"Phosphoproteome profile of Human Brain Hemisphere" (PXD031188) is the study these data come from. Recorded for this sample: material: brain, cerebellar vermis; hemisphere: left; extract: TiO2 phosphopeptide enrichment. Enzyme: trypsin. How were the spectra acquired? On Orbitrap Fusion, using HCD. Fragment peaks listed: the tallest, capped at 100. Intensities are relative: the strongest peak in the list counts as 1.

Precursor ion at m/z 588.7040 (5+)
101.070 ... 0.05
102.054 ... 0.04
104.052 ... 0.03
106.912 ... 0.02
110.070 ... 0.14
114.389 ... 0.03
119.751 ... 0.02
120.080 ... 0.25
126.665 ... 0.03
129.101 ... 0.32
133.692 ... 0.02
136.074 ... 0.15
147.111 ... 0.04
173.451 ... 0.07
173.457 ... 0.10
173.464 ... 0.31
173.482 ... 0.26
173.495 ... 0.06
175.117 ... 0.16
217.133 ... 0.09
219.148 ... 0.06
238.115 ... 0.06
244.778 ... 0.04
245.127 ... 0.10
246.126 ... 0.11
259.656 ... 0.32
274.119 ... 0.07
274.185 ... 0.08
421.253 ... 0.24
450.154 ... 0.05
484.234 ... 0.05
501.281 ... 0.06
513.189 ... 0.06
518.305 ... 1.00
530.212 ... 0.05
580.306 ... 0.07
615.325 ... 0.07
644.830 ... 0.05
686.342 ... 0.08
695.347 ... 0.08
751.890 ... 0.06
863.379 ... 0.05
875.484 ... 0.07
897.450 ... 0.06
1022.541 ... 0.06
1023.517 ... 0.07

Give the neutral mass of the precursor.
A neutral mass of 2938.484 Da follows from (m/z − 1.00728) × 5.

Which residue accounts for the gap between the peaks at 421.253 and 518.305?
The step is 97.052; proline (P) has residue mass 97.053 and matches it.

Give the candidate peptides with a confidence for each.
KC[Carbamidomethyl]IGGVIFFHETLYQKDDNGVPFVR
Confidence: 0.99
Other contenders: none in contention

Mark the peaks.
immonium Q = 101.070, immonium E = 102.054, immonium H = 110.070, immonium F = 120.080, immonium Y = 136.074, y1 = 175.117, int PF-CO = 217.133, int PF = 245.127, int C[Carbamidomethyl]I-CO = 246.126, y4²⁺ = 259.656, int C[Carbamidomethyl]I = 274.119, y2 = 274.185, y3 = 421.253, y4-NH3 = 501.281, y4 = 518.305, b10²⁺ = 580.306, b6 = 615.325, b11²⁺ = 644.830, b12-H2O²⁺ = 686.342, b12²⁺ = 695.347, b13²⁺ = 751.890, b8 = 875.484, b15²⁺ = 897.450, b9 = 1022.541

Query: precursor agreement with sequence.
Compared with the calculated m/z (588.7033), the error amounts to +1.2 ppm.

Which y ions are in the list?
y1, y2, y3 and y4.

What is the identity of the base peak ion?
Ion y4 is the peak at m/z 518.305: the last 4 residues (PFVR), charge 1+.